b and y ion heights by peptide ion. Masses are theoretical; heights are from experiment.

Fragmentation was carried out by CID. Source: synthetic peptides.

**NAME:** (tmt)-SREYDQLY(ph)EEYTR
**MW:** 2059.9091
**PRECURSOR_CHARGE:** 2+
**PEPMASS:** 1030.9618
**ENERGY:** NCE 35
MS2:
peak 439.230 6 (y(3))
peak 473.303 4 (b(2))
peak 561.293 1 (b(7)++)
peak 568.273 8 (y(4))
peak 602.346 5 (b(3))
peak 697.315 2 (y(5))
peak 747.329 2 (b(9)++)
peak 765.409 6 (b(4))
peak 811.850 2 (b(10)++)
peak 872.864 4 (y(12)++)
peak 880.436 100 (b(5))
peak 893.382 2 (b(11)++)
peak 940.345 6 (y(6))
peak 943.906 8 (b(12)++)
peak 1008.495 7 (b(6))
peak 1053.429 4 (y(7))
peak 1121.579 5 (b(7))
peak 1181.487 4 (y(8))
peak 1296.514 6 (y(9))
peak 1364.609 2 (b(8))
peak 1459.578 5 (y(10))
peak 1493.651 4 (b(9))
peak 1588.620 2 (y(11))
peak 1622.694 4 (b(10))
peak 1886.805 1 (b(12))

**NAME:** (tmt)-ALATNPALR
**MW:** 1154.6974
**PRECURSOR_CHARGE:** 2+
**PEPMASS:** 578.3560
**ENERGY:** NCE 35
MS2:
peak 175.119 17 (y(1))
peak 228.650 1 (y(4)++)
peak 288.203 2 (y(2))
peak 301.207 37 (b(1))
peak 414.291 41 (b(2))
peak 456.293 24 (y(4))
peak 485.328 27 (b(3))
peak 586.376 10 (b(4))
peak 671.383 27 (y(6))
peak 700.419 100 (b(5))
peak 742.421 47 (y(7))
peak 797.472 4 (b(6))
peak 855.505 69 (y(8))
peak 868.509 54 (b(7))
peak 981.593 48 (b(8))

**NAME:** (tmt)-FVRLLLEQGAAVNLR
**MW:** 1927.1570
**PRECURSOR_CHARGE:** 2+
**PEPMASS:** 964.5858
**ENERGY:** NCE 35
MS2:
peak 288.203 3 (y(2))
peak 350.709 1 (y(7)++)
peak 377.239 18 (b(1))
peak 402.246 7 (y(3))
peak 476.307 11 (b(2))
peak 479.259 1 (y(9)++)
peak 501.314 8 (y(4))
peak 535.801 1 (y(10)++)
peak 550.855 4 (b(7)++)
peak 572.352 13 (y(5))
peak 592.343 1 (y(11)++)
peak 614.884 5 (b(8)++)
peak 632.408 22 (b(3))
peak 643.389 20 (y(6))
peak 648.885 2 (y(12)++)
peak 678.914 42 (b(10)++)
peak 700.410 29 (y(7))
peak 714.432 57 (b(11)++)
peak 726.936 4 (y(13)++)
peak 745.492 7 (b(4))
peak 763.966 32 (b(12)++)
peak 776.470 15 (y(14)++)
peak 820.988 80 (b(13)++)
peak 828.469 100 (y(8))
peak 858.576 17 (b(5))
peak 877.530 46 (b(14)++)
peak 957.511 11 (y(9))
peak 971.660 15 (b(6))
peak 1070.595 26 (y(10))
peak 1100.703 92 (b(7))
peak 1183.679 30 (y(11))
peak 1228.761 18 (b(8))
peak 1285.783 10 (b(9))
peak 1296.763 54 (y(12))
peak 1356.820 17 (b(10))
peak 1427.857 19 (b(11))
peak 1452.865 2 (y(13))
peak 1526.926 25 (b(12))
peak 1551.933 7 (y(14))
peak 1640.969 19 (b(13))
peak 1754.053 51 (b(14))

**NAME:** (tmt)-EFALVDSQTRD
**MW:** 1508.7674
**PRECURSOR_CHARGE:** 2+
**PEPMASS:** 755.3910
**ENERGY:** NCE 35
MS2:
peak 359.213 13 (b(1))
peak 391.194 1 (y(3))
peak 506.281 12 (b(2))
peak 519.252 1 (y(4))
peak 576.288 1 (y(10)++)
peak 577.318 18 (b(3))
peak 606.284 100 (y(5))
peak 688.872 31 (b(10)++)
peak 690.402 30 (b(4))
peak 721.311 9 (y(6))
peak 789.471 17 (b(5))
peak 820.380 8 (y(7))
peak 904.498 93 (b(6))
peak 933.464 8 (y(8))
peak 991.530 3 (b(7))
peak 1004.501 10 (y(9))
peak 1119.588 3 (b(8))
peak 1151.569 13 (y(10))
peak 1220.636 2 (b(9))

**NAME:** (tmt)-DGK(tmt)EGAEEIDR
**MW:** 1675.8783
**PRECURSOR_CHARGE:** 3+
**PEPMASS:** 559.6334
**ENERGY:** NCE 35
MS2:
peak 175.119 9 (y(1))
peak 345.197 10 (b(1))
peak 366.680 1 (y(6)++)
peak 380.242 2 (b(3)++)
peak 403.230 7 (y(3))
peak 444.763 14 (b(4)++)
peak 473.274 3 (b(5)++)
peak 508.792 8 (b(6)++)
peak 532.273 7 (y(4))
peak 573.314 18 (b(7)++)
peak 638.341 38 (y(9)++)
peak 661.315 1 (y(5))
peak 666.852 28 (y(10)++)
peak 694.377 11 (b(9)++)
peak 732.352 1 (y(6))
peak 751.891 100 (b(10)++)
peak 789.374 6 (y(7))

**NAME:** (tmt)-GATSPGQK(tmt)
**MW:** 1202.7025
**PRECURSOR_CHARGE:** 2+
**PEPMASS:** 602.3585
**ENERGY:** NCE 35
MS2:
peak 287.192 14 (b(1))
peak 329.708 4 (y(4)++)
peak 358.229 27 (b(2))
peak 373.224 1 (y(5)++)
peak 376.276 47 (y(1))
peak 423.748 3 (y(6)++)
peak 459.276 41 (b(3))
peak 504.334 8 (y(2))
peak 546.308 69 (b(4))
peak 561.356 19 (y(3))
peak 658.409 100 (y(4))
peak 700.383 12 (b(6))
peak 745.441 41 (y(5))
peak 828.441 29 (b(7))
peak 846.488 40 (y(6))
peak 917.525 10 (y(7))

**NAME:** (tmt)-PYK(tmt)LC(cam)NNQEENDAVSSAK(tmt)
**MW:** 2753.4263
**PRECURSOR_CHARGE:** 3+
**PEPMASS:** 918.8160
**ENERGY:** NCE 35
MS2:
peak 376.276 10 (y(1))
peak 424.276 2 (b(3)++)
peak 447.313 7 (y(2))
peak 480.818 2 (b(4)++)
peak 490.286 2 (b(2))
peak 534.345 11 (y(3))
peak 560.833 3 (b(5)++)
peak 617.855 5 (b(6)++)
peak 621.377 48 (y(4))
peak 674.876 15 (b(7)++)
peak 703.852 1 (y(11)++)
peak 720.445 22 (y(5))
peak 738.905 14 (b(8)++)
peak 791.482 37 (y(6))
peak 803.427 33 (b(9)++)
peak 847.544 5 (b(3))
peak 867.948 33 (b(10)++)
peak 897.910 2 (y(14)++)
peak 906.509 6 (y(7))
peak 924.969 8 (b(11)++)
peak 960.628 6 (b(4))
peak 982.483 100 (b(12)++)
peak 1018.001 54 (b(13)++)
peak 1020.552 14 (y(8))
peak 1067.536 49 (b(14)++)
peak 1111.052 9 (b(15)++)
peak 1120.659 2 (b(5))
peak 1133.081 4 (y(16)++)
peak 1149.595 10 (y(9))
peak 1154.568 3 (b(16)++)
peak 1190.086 4 (b(17)++)
peak 1214.613 2 (y(17)++)
peak 1234.702 3 (b(6))
peak 1278.637 6 (y(10))
peak 1348.745 2 (b(7))
peak 1406.696 1 (y(11))
peak 1476.803 2 (b(8))
peak 1520.739 1 (y(12))
peak 1605.846 1 (b(9))
peak 1734.889 1 (b(10))

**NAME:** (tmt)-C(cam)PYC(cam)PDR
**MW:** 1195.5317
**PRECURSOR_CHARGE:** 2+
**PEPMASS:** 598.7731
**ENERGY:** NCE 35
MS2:
peak 175.119 17 (y(1))
peak 387.199 8 (y(3))
peak 390.201 62 (b(1))
peak 487.254 4 (b(2))
peak 547.229 5 (y(4))
peak 650.317 20 (b(3))
peak 710.293 3 (y(5))
peak 807.345 100 (y(6))
peak 810.348 51 (b(4))
peak 1022.427 85 (b(6))

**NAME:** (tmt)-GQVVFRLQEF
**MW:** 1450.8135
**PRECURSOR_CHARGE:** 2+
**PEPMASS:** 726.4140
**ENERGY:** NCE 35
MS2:
peak 287.192 3 (b(1))
peak 415.250 5 (b(2))
peak 458.782 6 (b(6)++)
peak 514.319 9 (b(3))
peak 515.324 3 (b(7)++)
peak 579.353 19 (b(8)++)
peak 613.387 13 (b(4))
peak 643.875 100 (b(9)++)
peak 692.373 3 (y(5))
peak 760.456 4 (b(5))
peak 839.441 4 (y(6))
peak 916.557 2 (b(6))
peak 938.509 6 (y(7))
peak 1029.641 2 (b(7))
peak 1037.578 4 (y(8))
peak 1157.699 2 (b(8))
peak 1165.636 2 (y(9))

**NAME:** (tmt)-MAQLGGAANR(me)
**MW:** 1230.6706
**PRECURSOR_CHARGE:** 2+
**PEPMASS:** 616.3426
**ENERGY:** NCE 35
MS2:
peak 189.135 13 (y(1))
peak 303.178 2 (y(2))
peak 361.211 52 (b(1))
peak 374.215 4 (y(3))
peak 400.722 1 (y(8)++)
peak 432.248 40 (b(2))
peak 445.252 5 (y(4))
peak 502.273 13 (y(5))
peak 559.295 71 (y(6))
peak 560.306 93 (b(3))
peak 672.379 46 (y(7))
peak 673.390 64 (b(4))
peak 730.412 23 (b(5))
peak 787.433 30 (b(6))
peak 800.437 41 (y(8))
peak 858.471 43 (b(7))
peak 871.474 100 (y(9))
peak 929.508 37 (b(8))
peak 1043.551 61 (b(9))

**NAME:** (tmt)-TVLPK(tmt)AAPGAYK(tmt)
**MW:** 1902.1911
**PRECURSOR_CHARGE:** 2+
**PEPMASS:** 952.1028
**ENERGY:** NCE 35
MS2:
peak 331.218 14 (b(1))
peak 376.276 10 (y(1))
peak 430.286 30 (b(2))
peak 534.863 2 (b(6)++)
peak 539.339 11 (y(2))
peak 543.370 52 (b(3))
peak 570.381 5 (b(7)++)
peak 610.376 4 (y(3))
peak 632.395 2 (y(8)++)
peak 640.423 1 (b(4))
peak 647.418 2 (b(9)++)
peak 667.398 7 (y(4))
peak 680.921 61 (y(9)++)
peak 682.937 6 (b(10)++)
peak 737.463 26 (y(10)++)
peak 764.450 100 (y(5))
peak 786.997 19 (y(11)++)
peak 835.488 27 (y(6))
peak 906.525 20 (y(7))
peak 997.681 17 (b(5))
peak 1068.718 29 (b(6))
peak 1139.755 58 (b(7))
peak 1236.808 1 (b(8))
peak 1263.782 5 (y(8))
peak 1293.829 3 (b(9))
peak 1360.835 99 (y(9))
peak 1364.867 7 (b(10))
peak 1473.919 21 (y(10))
peak 1527.930 8 (b(11))
peak 1572.988 6 (y(11))